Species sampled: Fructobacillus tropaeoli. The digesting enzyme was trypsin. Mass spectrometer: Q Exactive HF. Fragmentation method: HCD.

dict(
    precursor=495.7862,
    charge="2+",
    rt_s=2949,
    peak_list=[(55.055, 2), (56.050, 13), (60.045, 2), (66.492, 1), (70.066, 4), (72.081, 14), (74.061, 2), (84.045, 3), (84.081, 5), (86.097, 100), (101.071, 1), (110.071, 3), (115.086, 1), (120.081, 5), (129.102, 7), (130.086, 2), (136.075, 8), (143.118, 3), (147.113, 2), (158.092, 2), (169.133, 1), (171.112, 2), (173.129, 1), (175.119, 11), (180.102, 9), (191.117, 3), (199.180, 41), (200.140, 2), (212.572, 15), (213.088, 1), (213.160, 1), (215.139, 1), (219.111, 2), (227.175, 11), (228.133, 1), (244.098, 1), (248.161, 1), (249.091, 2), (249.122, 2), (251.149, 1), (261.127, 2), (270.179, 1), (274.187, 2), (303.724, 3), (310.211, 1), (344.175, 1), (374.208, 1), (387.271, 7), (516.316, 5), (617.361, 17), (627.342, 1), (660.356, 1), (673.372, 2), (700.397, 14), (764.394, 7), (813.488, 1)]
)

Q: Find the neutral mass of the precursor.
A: M = (m/z − 1.00728) × 2 = 989.558 Da.

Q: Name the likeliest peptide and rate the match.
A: LLM[Oxidation]TELVR
P(correct): 99%

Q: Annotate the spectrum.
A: y1 175.119, y2 274.187, y3 387.271, y4 516.316, y5 617.361, y6 764.394, b2 227.175, b3 374.208, y1-NH3 158.092, y6-CH4SO 700.397, b3-CH4SO 310.211, a2 199.180, internal LV 213.160, internal M[Oxidation]T 249.091, internal LM[Oxidation] 261.127, imm. V 72.081, imm. T 74.061, imm. E-H2O 84.045, imm. L/I 86.097

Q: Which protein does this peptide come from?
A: DNA-directed RNA polymerase subunit beta (rpoB, A0A3F3HHE0), residues 190 to 197.

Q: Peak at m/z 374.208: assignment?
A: m/z: 374.208 | Ion: b3 | Description: the first 3 residues (LLM), charge 1+

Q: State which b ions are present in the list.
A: b2 and b3.

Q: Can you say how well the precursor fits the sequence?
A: Theoretical m/z 495.7863; mass error -0.1 ppm.